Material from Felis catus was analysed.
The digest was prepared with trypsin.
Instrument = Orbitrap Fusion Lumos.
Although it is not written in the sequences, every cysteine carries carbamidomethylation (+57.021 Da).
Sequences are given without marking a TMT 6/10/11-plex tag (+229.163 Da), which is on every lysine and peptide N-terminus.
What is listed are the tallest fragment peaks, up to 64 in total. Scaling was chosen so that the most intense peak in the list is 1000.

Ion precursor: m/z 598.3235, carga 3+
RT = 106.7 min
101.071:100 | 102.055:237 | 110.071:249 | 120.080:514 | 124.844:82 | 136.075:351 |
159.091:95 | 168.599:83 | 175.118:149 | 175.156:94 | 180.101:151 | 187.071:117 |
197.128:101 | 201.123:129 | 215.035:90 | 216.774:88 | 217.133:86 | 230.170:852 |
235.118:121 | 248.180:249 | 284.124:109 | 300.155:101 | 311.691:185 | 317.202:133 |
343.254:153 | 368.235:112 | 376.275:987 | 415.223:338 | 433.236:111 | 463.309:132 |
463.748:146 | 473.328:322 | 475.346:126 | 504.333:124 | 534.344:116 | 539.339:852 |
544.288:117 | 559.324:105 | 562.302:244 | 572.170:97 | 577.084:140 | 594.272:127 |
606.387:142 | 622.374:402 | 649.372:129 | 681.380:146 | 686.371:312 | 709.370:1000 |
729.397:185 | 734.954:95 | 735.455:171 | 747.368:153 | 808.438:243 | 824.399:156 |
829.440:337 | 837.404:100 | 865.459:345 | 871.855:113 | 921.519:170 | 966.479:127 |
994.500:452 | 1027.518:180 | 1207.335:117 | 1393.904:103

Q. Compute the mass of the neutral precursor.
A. 1791.949 Da, from (m/z − 1.00728) × 3.

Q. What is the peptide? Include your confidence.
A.
#1 STGSFVGELM[Oxidation]YK, 99%

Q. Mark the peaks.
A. {"102.055": "E immonium", "120.080": "F immonium", "136.075": "Y immonium", "230.170": "intact tag", "300.155": "internal GEL", "317.202": "b(1)", "376.275": "y(1)", "539.339": "y(2)", "544.288": "b(4)-H2O", "562.302": "b(4)", "622.374": "y(3)-CH4SO", "686.371": "y(3)", "709.370": "b(5)", "735.455": "y(4)-CH4SO", "808.438": "b(6)", "865.459": "b(7)", "921.519": "y(6)-CH4SO", "994.500": "b(8)"}

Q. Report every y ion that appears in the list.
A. y1, y2 and y3.

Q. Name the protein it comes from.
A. EF-hand domain-containing protein (SLC25A13, A0ABI7WB65), residues 377 to 388.

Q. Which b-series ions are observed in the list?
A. b1, b4, b5, b6, b7 and b8.

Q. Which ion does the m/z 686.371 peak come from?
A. Assignment for m/z 686.371: y(3), i.e. the last 3 residues (MYK), charge 1+.